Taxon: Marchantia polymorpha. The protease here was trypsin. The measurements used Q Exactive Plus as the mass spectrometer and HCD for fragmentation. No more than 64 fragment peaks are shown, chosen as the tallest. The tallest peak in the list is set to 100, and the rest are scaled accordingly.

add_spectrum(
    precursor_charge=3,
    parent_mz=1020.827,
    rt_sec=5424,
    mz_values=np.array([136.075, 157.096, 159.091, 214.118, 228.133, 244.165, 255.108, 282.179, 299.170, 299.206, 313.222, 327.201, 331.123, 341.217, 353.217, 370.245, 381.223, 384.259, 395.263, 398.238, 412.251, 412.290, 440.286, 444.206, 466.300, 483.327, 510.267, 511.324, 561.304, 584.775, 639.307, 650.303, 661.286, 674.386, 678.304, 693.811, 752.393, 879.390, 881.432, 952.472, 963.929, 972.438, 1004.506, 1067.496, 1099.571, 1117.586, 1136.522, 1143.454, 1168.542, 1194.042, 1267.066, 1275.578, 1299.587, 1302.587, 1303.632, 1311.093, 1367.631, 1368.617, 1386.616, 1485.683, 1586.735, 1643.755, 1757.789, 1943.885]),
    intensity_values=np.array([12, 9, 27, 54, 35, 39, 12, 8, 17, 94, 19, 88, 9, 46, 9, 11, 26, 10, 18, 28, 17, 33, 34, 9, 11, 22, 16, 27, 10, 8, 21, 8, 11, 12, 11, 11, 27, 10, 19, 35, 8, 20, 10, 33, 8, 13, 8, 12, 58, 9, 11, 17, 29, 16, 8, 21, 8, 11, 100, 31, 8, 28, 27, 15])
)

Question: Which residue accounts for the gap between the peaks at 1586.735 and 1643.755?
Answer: Difference 57.020, in line with glycine (G) (residue mass 57.021).

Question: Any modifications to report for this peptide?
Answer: No reportable modification.

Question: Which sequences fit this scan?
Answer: VGGLIAYDNTLWNGTVSMTDAELEEHPK (0.99)

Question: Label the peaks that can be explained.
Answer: imm Y = 136.075, b2 = 157.096, imm W = 159.091, b3 = 214.118, GGL internal = 228.133, y2 = 244.165, a4 = 299.206, b4 = 327.201, DNT internal = 331.123, GGLI internal = 341.217, y3 = 381.223, a5 = 412.290, b5 = 440.286, DNTL internal = 444.206, a6 = 483.327, y4 = 510.267, b6 = 511.324, y10²⁺ = 584.775, y5 = 639.307, y11²⁺ = 650.303, b7 = 674.386, y12²⁺ = 693.811, y6 = 752.393, y7 = 881.432, y8 = 952.472, y17-NH3²⁺ = 963.929, y17²⁺ = 972.438, b10 = 1004.506, y9 = 1067.496, b11-H2O = 1099.571, b11 = 1117.586, y20²⁺ = 1136.522, y10 = 1168.542, y21²⁺ = 1194.042, y22-NH3²⁺ = 1267.066, y22²⁺ = 1275.578, y11 = 1299.587, y23-NH3²⁺ = 1302.587, y23²⁺ = 1311.093, y24²⁺ = 1367.631, y12-H2O = 1368.617, y12 = 1386.616, y13 = 1485.683, y14 = 1586.735, y15 = 1643.755, y16 = 1757.789, y17 = 1943.885

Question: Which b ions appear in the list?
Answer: b2, b3, b4, b5, b6, b7, b10 and b11.